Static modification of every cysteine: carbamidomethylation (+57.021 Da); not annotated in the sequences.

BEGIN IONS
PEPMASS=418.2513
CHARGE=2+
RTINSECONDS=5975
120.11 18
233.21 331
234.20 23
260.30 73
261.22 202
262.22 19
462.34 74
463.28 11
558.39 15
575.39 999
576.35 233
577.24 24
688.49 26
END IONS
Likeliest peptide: FILSDLK [0.99]
PTMs: none | Chemical formula: C40H66N8O11 | Calculated mass: 834.4851 Da | Explained intensity: 84% | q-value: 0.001 | Protein: Lipoprotein-releasing protein (B9G79_11380, A0A1Z3N9L2) | Position in protein: 200-206 | Organism: Bdellovibrio bacteriovorus | Precursor neutral mass: 834.488 Da | Order taken from the database: S4-D5, L6-K7
Identified fragments: 233.21 is a2, 260.30 is y2, 261.22 is b2, 462.34 is y4, 463.28 is y4 13C, 575.39 is y5, 688.49 is y6

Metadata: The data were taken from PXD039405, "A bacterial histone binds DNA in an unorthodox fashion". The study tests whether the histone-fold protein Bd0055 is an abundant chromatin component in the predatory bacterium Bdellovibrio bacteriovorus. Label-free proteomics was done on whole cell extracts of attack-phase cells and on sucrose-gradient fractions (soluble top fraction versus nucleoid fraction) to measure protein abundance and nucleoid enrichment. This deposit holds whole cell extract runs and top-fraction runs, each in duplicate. Conditions of this sample: organism: Bdellovibrio bacteriovorus; material: cells; extract: sucrose gradient top fraction (soluble cytosolic proteins); method: LTQ Orbitrap Velos, CID, 120 min stepped gradient. Enzymatic digestion was performed using trypsin. Fragment ions were generated by CID. Expect fragment mass errors of up to 0.5 m/z.